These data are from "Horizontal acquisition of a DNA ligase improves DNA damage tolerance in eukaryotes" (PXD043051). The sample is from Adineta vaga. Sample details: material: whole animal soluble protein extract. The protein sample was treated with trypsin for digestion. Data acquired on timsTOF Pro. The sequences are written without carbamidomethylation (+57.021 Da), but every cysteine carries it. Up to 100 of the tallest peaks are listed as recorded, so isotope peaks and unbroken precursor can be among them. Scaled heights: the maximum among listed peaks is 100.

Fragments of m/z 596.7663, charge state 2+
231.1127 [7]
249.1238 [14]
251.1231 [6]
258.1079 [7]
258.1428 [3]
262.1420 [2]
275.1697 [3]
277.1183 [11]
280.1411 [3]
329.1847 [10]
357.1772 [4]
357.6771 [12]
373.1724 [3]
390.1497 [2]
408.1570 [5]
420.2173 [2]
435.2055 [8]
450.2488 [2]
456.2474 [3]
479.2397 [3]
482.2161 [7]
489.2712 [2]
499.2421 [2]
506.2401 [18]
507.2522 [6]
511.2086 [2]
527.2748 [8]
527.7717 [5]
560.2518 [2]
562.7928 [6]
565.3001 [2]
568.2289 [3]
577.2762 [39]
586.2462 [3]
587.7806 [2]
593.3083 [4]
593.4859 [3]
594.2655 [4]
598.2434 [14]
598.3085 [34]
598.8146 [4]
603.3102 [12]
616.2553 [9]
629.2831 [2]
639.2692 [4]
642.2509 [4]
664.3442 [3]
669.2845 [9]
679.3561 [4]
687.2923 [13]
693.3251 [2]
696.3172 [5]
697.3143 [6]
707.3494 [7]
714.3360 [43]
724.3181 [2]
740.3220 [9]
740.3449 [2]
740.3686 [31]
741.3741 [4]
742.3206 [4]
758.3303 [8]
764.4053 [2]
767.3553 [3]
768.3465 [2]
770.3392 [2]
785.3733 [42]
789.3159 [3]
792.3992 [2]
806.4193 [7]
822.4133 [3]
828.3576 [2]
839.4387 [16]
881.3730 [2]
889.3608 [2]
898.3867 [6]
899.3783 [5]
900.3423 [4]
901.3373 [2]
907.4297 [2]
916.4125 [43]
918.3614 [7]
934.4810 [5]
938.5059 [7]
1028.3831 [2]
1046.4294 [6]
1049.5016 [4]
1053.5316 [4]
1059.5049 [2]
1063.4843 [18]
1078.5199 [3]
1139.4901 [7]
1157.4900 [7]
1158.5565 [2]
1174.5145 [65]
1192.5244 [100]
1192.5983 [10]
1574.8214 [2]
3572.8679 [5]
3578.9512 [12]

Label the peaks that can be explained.
a2 at 249.1238 | y2-NH3 at 258.1428 | y2 at 275.1697 | b2 at 277.1183 | int(AHA) at 280.1411 | b3-H2O at 390.1497 | b3 at 408.1570 | y3 at 435.2055 | y4 at 506.2401 | y5-NH3 at 560.2518 | y5 at 577.2762 | b5 at 616.2553 | b6-H2O at 669.2845 | b6 at 687.2923 | y6-NH3 at 697.3143 | y6 at 714.3360 | b7-H2O at 740.3220 | b7 at 758.3303 | y7-NH3 at 768.3465 | y7 at 785.3733 | b8-H2O at 900.3423 | y8 at 916.4125 | b8 at 918.3614 | y9 at 1063.4843 | parent at 1192.5244

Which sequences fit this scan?
EFMAHAACQK (prob. 99%)

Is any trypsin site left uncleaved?
No.

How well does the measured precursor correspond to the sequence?
Taking 596.7655 as the calculated m/z, the error equals +1.3 ppm.